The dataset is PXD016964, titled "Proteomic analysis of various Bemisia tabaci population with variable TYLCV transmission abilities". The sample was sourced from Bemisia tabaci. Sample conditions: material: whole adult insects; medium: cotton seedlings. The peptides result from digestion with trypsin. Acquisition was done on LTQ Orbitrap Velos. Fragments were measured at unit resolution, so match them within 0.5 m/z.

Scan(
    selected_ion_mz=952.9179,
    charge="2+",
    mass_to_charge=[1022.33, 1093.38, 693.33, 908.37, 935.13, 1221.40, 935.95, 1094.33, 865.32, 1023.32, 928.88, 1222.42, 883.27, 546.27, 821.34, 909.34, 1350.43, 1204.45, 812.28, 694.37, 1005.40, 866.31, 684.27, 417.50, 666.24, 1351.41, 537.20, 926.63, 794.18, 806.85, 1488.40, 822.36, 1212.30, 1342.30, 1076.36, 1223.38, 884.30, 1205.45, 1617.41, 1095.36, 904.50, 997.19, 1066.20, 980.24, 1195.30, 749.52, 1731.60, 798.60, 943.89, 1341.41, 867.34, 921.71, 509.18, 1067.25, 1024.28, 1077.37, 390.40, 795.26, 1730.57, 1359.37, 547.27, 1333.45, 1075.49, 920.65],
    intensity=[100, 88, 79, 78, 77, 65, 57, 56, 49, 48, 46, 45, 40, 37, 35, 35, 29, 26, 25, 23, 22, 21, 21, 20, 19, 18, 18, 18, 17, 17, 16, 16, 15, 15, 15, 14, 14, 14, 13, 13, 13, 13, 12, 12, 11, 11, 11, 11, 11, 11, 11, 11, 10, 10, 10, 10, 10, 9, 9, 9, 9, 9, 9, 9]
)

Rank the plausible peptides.
#1 EYDFEQANSQFEELR | 99%

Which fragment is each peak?
546.27,y4
693.33,y5
821.34,y6
908.37,y7
1022.33,y8
1093.38,y9
1221.40,y10
1350.43,y11
749.52,y12^2
806.85,y13^2
684.27,b5
812.28,b6
883.27,b7
997.19,b8
1212.30,b10
1359.37,b11
1488.40,b12
1617.41,b13
1730.57,b14
1005.40,y8-NH3
1075.49,y9-H2O
1076.36,y9-NH3
1204.45,y10-NH3
1333.45,y11-NH3
537.20,b4-H2O
666.24,b5-H2O
794.18,b6-H2O
865.32,b7-H2O
980.24,b8-NH3
1066.20,b9-H2O
1195.30,b10-NH3
1341.41,b11-H2O
1342.30,b11-NH3
943.89,p-H2O^2
547.27,y4 isotope
694.37,y5 isotope
822.36,y6 isotope
866.31,b7-H2O isotope
884.30,b7 isotope
909.34,y7 isotope
1023.32,y8 isotope
1077.37,y9-NH3 isotope
1094.33,y9 isotope
1205.45,y10-NH3 isotope
1222.42,y10 isotope
1351.41,y11 isotope
1731.60,b14 isotope

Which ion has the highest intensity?
m/z: 1022.33 | Ion: y8 | Description: the last 8 residues (NSQFEELR), charge 1+

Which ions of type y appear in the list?
y4, y5, y6, y7, y8, y9, y10, y11, y12 and y13.